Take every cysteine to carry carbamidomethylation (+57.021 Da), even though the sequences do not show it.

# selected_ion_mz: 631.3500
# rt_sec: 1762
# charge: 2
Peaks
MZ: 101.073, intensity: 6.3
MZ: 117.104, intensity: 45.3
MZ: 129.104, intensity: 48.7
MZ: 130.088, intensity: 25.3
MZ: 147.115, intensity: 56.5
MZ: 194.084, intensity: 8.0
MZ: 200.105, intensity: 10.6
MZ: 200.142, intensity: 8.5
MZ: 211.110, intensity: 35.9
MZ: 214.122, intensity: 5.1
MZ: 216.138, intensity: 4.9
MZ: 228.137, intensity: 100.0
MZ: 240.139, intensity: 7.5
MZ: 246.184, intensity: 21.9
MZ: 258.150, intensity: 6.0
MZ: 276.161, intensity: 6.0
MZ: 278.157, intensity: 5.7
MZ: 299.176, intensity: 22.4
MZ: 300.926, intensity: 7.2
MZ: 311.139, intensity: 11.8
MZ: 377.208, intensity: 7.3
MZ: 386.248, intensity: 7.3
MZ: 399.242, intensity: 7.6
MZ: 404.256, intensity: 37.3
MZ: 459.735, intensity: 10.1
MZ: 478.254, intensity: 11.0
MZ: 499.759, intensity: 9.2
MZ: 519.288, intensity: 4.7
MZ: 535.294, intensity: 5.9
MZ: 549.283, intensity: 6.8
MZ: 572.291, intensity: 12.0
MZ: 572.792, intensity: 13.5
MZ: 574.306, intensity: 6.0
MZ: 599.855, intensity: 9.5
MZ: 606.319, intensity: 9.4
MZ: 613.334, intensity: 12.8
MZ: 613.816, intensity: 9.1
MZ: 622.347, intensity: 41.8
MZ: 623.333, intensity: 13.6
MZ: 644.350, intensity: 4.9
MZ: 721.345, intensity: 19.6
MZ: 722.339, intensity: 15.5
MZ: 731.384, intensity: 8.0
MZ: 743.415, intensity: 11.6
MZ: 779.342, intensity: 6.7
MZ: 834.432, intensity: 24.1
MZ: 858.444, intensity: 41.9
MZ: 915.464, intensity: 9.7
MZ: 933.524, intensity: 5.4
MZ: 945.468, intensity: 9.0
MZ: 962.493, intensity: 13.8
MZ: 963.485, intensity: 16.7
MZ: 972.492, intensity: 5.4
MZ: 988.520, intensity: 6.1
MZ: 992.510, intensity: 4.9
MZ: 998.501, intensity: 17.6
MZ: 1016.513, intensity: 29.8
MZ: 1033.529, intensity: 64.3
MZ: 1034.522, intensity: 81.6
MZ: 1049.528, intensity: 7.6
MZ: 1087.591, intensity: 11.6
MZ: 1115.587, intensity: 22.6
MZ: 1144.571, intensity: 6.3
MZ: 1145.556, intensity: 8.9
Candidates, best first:
* RLEASSVN[+0.9840]GTVK	firm
PTMs: deamidation on N8
Formula: C52H92N16O20
Precursor mass error: +14.3 ppm
Share of listed intensity explained: 38%
Backbone bonds with an ion: 8 of 11
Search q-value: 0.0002
Peak assignments:
  147.115 y1 +K
  246.184 y2 +V
  404.256 y4 +GT
  519.288 y5 +N[+0.9840]
  992.510 y10
  399.242 b3 +RLE
  644.350 b6 +ASS
  743.415 b7 +V
  858.444 b8 +N[+0.9840]
  915.464 b9 +G
  1016.513 b10 +T
  1115.587 b11 +V
  129.104 y1-18
  130.088 y1-17
  386.248 y4-18
  998.501 b10-18
  499.759 b10-18(2+)
  988.520 a10
  1087.591 a11
  622.347 precursor-18(2+)
  240.139 GTV-18 internal
  258.150 GTV internal

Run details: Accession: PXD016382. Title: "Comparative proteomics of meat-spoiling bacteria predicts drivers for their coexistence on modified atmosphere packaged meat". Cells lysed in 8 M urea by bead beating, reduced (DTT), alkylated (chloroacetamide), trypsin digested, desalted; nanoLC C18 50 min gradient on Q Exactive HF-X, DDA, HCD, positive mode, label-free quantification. Conditions of this sample: material: bacterial cells; medium: meat simulation medium; time: exponential growth phase. enzyme=trypsin. Fragment spectra were generated by HCD and measured on Q Exactive HF-X.